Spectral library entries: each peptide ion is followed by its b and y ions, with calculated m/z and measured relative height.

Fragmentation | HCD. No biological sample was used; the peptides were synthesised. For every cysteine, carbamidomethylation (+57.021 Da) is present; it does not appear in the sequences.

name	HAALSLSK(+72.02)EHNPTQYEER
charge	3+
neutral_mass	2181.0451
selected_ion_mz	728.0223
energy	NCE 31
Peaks
m/z 209.103 (I 100) [b_2]
m/z 922.427 (I 48) [y_7]
m/z 175.119 (I 37) [y_1]
m/z 304.162 (I 18) [y_2]
m/z 280.140 (I 17) [b_3]
m/z 630.820 (I 17) [b_11 2+]
m/z 1036.469 (I 13) [y_8]
m/z 593.341 (I 9) [b_6]
m/z 393.224 (I 8) [b_4]
m/z 987.482 (I 8) [y_16 2+]
m/z 875.431 (I 8) [b_15 2+]
m/z 587.268 (I 7) [y_9 2+]
m/z 480.257 (I 6) [b_5]
m/z 1009.531 (I 6) [b_9]
m/z 795.363 (I 6) [y_12 2+]
m/z 596.267 (I 5) [y_4]
m/z 825.374 (I 4) [y_6]
m/z 895.421 (I 4) [y_14 2+]
m/z 1173.528 (I 4) [y_9]
m/z 433.204 (I 4) [y_3]
m/z 724.326 (I 3) [y_5]
m/z 1302.571 (I 3) [y_10]
m/z 573.799 (I 3) [b_10 2+]
m/z 518.738 (I 2) [y_8 2+]
m/z 751.847 (I 1) [y_11 2+]
m/z 851.905 (I 1) [y_13 2+]
m/z 951.963 (I 1) [y_15 2+]
m/z 1502.687 (I 1) [y_11]
m/z 680.373 (I 1) [b_7]
m/z 1260.633 (I 1) [b_11]
m/z 1023.000 (I 1) [y_17 2+]
m/z 413.190 (I 1) [y_6 2+]
m/z 651.789 (I 1) [y_10 2+]

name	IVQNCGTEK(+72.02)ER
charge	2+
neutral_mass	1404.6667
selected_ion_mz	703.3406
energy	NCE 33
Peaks
m/z 791.389 (I 100) [y_6]
m/z 213.160 (I 42) [b_2]
m/z 504.278 (I 37) [y_3]
m/z 175.119 (I 35) [y_1]
m/z 633.320 (I 30) [y_4]
m/z 734.368 (I 29) [y_5]
m/z 304.162 (I 28) [y_2]
m/z 341.218 (I 22) [b_3]
m/z 672.313 (I 10) [b_6]
m/z 455.261 (I 10) [b_4]

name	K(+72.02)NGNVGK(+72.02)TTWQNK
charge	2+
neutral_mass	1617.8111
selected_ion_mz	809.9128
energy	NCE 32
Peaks
m/z 261.156 (I 100) [y_2]
m/z 315.166 (I 71) [b_2]
m/z 1034.526 (I 70) [y_8]
m/z 389.214 (I 65) [y_3]
m/z 372.188 (I 58) [b_3]
m/z 777.389 (I 52) [y_6]
m/z 1133.595 (I 33) [y_9]
m/z 1304.659 (I 32) [y_11]
m/z 676.341 (I 31) [y_5]
m/z 147.113 (I 29) [y_1]
m/z 575.294 (I 25) [y_4]
m/z 486.231 (I 24) [b_4]
m/z 1418.702 (I 17) [y_12]
m/z 624.323 (I 17) [y_10 2+]
m/z 585.299 (I 14) [b_5]
m/z 977.505 (I 10) [y_7]
m/z 642.321 (I 9) [b_6]
m/z 1044.532 (I 4) [b_9]
m/z 842.437 (I 3) [b_7]
m/z 1247.638 (I 2) [y_10]
m/z 1230.611 (I 1) [b_10]